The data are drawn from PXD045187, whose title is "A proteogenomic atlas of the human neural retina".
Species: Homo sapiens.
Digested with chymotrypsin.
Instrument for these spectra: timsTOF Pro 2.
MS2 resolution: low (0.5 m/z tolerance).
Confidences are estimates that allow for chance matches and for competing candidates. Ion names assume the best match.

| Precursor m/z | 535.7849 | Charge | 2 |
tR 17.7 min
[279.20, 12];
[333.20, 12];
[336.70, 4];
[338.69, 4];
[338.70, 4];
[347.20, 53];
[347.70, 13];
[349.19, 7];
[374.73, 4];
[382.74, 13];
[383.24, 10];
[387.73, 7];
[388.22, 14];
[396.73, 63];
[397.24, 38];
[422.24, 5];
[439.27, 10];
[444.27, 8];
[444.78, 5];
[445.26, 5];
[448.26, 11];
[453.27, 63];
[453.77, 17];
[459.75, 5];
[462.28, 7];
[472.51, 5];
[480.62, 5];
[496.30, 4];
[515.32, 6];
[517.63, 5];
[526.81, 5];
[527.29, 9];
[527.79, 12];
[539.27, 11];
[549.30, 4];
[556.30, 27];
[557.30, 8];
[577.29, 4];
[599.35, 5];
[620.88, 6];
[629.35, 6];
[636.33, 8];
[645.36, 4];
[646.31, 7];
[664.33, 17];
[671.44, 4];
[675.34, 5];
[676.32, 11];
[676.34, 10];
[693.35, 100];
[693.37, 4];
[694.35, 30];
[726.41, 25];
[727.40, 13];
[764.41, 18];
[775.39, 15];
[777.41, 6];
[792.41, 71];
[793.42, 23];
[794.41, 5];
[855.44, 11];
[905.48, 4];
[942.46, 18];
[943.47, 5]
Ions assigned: 279.20: y2 | 347.20: b6²⁺ | 396.73: b7²⁺ | 453.27: b8²⁺ | 515.32: y4 | 526.81: p-H2O²⁺ | 539.27: b5-NH3 | 556.30: b5 | 557.30: b5 isotope | 629.35: y5 | 675.34: b6-H2O | 676.32: b6-NH3 | 693.35: b6 | 726.41: y6 | 727.40: y6 isotope | 764.41: a7 | 775.39: b7-NH3 | 792.41: b7 | 793.42: b7 isotope | 855.44: y7 | 905.48: b8 | 942.46: y8 | 943.47: y8 isotope
Best candidate: KSEPNHVIF [99%]
Molecular formula: C49H75N13O14 | Monoisotopic mass: 1069.5556 Da | Precursor error: -0.4 ppm | Share of listed intensity explained: 61% | Cleavages seen: 8 of 8 | Order not shown by the fragments: none